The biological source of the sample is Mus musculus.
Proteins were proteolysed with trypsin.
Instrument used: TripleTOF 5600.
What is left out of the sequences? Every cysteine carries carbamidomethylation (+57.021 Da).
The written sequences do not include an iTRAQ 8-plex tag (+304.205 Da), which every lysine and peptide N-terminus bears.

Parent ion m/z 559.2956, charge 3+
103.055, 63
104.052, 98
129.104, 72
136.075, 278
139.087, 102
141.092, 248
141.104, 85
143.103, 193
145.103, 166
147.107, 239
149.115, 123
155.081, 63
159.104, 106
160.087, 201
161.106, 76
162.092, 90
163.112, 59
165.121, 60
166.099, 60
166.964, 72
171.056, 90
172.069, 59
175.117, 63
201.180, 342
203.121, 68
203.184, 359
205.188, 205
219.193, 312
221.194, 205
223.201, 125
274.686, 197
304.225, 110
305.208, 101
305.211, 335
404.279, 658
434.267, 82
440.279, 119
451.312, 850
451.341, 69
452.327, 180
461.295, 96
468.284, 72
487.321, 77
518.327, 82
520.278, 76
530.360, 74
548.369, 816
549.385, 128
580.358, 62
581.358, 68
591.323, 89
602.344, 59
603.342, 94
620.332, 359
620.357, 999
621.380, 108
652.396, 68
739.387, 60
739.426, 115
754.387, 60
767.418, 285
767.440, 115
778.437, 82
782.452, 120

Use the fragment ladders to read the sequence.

The precursor ion (m/z 559.2956, charge 3+) has a neutral mass of 1674.865 Da.

y series read C-terminus first; origin at water plus a proton (19.018):
y1 451.312: +432.294 = K(+304.21)
y2 548.369: +97.057 = P
y4 778.437: +230.068 = tentatively D + D
From the final y ion to the whole peptide (MH+): 897.44 = a gap (residues unknown)

Beginning at a proton (1.007), read the b ions from the N-terminus:
b1 404.279: +403.272 = V with the terminal +304.21
b3 620.357: +216.078 = a gap (could be D + T, or E + S, in either order)
b4 767.418: +147.061 = F

Between the cleavages of b 767.418 and y 778.437, by the precursor mass: 131.02 = M

Partial sequence: V{216.078}FM{230.068}PK.

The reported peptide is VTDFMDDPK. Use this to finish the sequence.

216.078 = TD (calculated 216.075)
230.068 = DD (calculated 230.054)
Total: 1674.875 Da calculated, 1674.865 Da from the precursor.

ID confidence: near certain, 99%
Marked peaks:
ion	m/z
b3	620.357
y1	451.312
y2	548.369
b1	404.279
whole tag	305.211
b4	767.418
y2^2+	274.686
a4	739.426
immonium M	104.052
y4	778.437
b2-18	487.321
y2-18	530.360
b3-18	602.344